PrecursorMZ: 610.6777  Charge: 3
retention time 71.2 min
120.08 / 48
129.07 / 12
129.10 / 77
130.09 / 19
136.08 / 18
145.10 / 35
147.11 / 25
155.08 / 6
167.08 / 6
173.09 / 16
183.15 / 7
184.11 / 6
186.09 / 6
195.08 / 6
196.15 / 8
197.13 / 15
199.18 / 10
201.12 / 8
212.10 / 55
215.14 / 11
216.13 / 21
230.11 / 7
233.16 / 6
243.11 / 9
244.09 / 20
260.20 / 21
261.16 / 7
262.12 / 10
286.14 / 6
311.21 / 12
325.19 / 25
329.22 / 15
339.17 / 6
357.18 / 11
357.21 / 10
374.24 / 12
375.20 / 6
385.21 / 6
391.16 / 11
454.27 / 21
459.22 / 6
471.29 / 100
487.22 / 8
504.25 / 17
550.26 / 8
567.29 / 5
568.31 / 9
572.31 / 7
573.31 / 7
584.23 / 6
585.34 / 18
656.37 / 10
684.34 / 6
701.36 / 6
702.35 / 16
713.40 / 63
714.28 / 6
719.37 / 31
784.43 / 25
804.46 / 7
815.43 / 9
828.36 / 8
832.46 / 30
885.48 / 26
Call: SKLFNELITAGANPNLK, 0.99
Modified residues: none | Calculated monoisotopic mass: 1829.0047 Da | Precursor error: +3.6 ppm | Bond coverage: 13 of 16 | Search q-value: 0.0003 | Protein match: Ankyrin repeat protein (TDE_2693, Q73J83) | Location: 328-344 | Protein's organism: Treponema denticola
Interpreted peaks: {"120.08": "immonium F", "129.07": "int(AG)", "129.10": "y1-H2O", "130.09": "y1-NH3", "145.10": "int(TA-CO)", "147.11": "y1", "155.08": "int(TA-H2O)", "173.09": "int(TA)", "184.11": "int(NP-CO)", "186.09": "int(AN)", "197.13": "int(IT-H2O)", "212.10": "int(NP)", "215.14": "int(IT)", "216.13": "b2", "230.11": "int(TAG)", "233.16": "int(LF-CO)", "243.11": "int(GAN)", "244.09": "int(NE)", "260.20": "y2", "261.16": "int(LF)", "262.12": "int(FN)", "311.21": "b3-H2O", "325.19": "int(PNL)", "329.22": "b3", "339.17": "int(NEL-H2O)", "357.18": "int(NEL)", "357.21": "y3-NH3", "374.24": "y3", "375.20": "int(LFN)", "391.16": "int(FNE)", "454.27": "y4-NH3", "471.29": "y4", "504.25": "int(LFNE)", "568.31": "y5-NH3", "573.31": "b5-NH3", "585.34": "y5", "656.37": "y6", "701.36": "b6-H2O", "702.35": "b6-NH3", "713.40": "y7", "719.37": "b6", "784.43": "y8", "804.46": "a7", "815.43": "b7-NH3", "832.46": "b7", "885.48": "y9"}

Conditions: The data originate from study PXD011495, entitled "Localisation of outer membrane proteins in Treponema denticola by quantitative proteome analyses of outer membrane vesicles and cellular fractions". Species: Treponema denticola ATCC 35405. Experimental condition: strain: ATCC 35405. The protein sample was treated with trypsin for digestion. Instrument used: Q Exactive. Fragmentation used: HCD.